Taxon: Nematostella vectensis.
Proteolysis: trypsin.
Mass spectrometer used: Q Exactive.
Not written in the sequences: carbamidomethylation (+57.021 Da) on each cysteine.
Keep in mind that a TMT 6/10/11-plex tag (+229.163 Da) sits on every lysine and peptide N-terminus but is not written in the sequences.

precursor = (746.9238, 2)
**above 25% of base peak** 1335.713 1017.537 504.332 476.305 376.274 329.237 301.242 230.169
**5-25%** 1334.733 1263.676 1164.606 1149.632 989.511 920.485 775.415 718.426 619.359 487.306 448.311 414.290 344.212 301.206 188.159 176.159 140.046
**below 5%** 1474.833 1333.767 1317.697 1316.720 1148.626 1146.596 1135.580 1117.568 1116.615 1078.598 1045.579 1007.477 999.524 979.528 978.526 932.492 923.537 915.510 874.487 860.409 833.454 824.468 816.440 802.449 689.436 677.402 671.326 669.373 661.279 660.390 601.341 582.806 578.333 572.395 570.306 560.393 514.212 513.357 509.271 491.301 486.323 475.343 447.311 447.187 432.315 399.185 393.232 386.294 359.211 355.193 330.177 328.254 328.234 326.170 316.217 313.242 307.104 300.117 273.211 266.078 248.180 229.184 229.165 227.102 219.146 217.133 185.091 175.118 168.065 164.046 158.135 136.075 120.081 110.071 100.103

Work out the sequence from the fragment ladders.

Precursor (2+) at m/z 746.9238: neutral mass 1491.833 Da.

y ions read from the C-terminal end; the starting point is water plus a proton (19.018):
y1 376.274: +357.256 = K(+229.16)
y2 504.332: +128.058 = Q
y3 619.359: +115.027 = D
y4 718.426: +99.067 = V
y5 833.454: +115.028 = D
y6 920.485: +87.031 = S
y7 1017.537: +97.052 = P
y8 1164.606: +147.069 = F
MH+ exceeds the last y ion by 328.23, corresponding to V with the terminal +229.16

b series, reading in from the N-terminus, initial value a proton (1.007):
b1 329.237: +328.230 = V with the terminal +229.16
b2 476.305: +147.068 = F
b4 660.390: +184.085 = a gap consistent with P + S
b5 775.415: +115.025 = D
b6 874.487: +99.072 = V
b7 989.511: +115.024 = D
b8 1117.568: +128.057 = Q
Beyond the last b ion, up to the whole peptide (MH+, less water): 357.26 = K(+229.16)

Match: VFPSDVDQK, calculated mass 1491.834 Da.

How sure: very high, 99%
Annotation: 376.274 y1, 504.332 y2, 619.359 y3, 718.426 y4, 833.454 y5, 920.485 y6, 1017.537 y7, 509.271 y7 2+, 1164.606 y8, 582.806 y8 2+, 329.237 b1, 476.305 b2, 660.390 b4, 775.415 b5, 874.487 b6, 989.511 b7, 1117.568 b8, 486.323 y2-H2O, 487.306 y2-NH3, 999.524 y7-H2O, 1146.596 y8-H2O, 301.242 a1, 448.311 a2, 185.091 PS internal, 300.117 PSD internal, 399.185 PSDV internal, 447.187 FPSD internal, 514.212 PSDVD internal, 120.081 F immonium, 230.169 intact tag